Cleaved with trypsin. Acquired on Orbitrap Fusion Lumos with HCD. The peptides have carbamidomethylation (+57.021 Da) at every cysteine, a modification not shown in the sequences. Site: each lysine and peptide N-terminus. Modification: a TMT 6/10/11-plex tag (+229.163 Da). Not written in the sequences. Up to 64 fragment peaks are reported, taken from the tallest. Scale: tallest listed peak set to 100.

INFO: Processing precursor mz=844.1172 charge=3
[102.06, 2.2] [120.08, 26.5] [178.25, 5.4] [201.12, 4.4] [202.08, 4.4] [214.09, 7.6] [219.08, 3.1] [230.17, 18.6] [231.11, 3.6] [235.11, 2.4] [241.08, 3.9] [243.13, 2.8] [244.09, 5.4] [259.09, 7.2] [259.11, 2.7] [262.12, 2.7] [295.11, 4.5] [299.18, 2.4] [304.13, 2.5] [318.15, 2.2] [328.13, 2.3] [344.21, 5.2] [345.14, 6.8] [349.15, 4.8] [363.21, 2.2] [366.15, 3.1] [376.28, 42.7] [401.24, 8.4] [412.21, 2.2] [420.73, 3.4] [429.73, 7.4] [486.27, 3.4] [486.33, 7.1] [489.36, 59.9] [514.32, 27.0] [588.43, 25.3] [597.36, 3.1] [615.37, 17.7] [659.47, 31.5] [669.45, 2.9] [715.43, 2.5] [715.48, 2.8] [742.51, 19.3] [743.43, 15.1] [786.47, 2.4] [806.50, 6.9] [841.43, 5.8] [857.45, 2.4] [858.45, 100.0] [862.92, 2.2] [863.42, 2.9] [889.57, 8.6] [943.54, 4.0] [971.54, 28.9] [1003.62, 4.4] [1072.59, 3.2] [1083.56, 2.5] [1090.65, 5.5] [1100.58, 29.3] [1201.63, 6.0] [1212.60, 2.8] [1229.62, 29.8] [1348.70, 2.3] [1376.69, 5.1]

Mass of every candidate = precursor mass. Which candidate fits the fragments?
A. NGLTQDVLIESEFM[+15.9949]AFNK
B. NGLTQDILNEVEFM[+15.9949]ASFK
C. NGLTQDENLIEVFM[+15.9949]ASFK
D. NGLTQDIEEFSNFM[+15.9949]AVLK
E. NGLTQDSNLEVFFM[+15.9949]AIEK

NGLTQDIEEFSNFM[+15.9949]AVLK, listed as D.

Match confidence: confident, 99%
Peak annotations: 102.06: E immonium | 120.08: F immonium | 202.08: SN internal | 219.08: M[+15.9949]A internal | 230.17: tag ion | 235.11: FS internal | 241.08: EE-H2O internal | 243.13: IE internal | 244.09: QD internal | 259.09: EE internal | 262.12: NF internal | 295.11: FM[+15.9949] internal | 318.15: M[+15.9949]AV internal | 344.21: b1 | 345.14: TQD internal | 349.15: FSN internal | 366.15: FM[+15.9949]A internal | 376.28: y1 | 401.24: b2 | 486.33: a3 | 489.36: y2 | 514.32: b3 | 588.43: y3 | 597.36: b4-H2O | 615.37: b4 | 659.47: y4 | 715.43: a5 | 742.51: y5-CH4SO | 743.43: b5 | 806.50: y5 | 841.43: b6-NH3 | 858.45: b6 | 889.57: y6-CH4SO | 943.54: a7 | 971.54: b7 | 1003.62: y7-CH4SO | 1072.59: a8 | 1083.56: b8-NH3 | 1090.65: y8-CH4SO | 1100.58: b8 | 1201.63: a9 | 1212.60: b9-NH3 | 1229.62: b9 | 1348.70: a10 | 1376.69: b10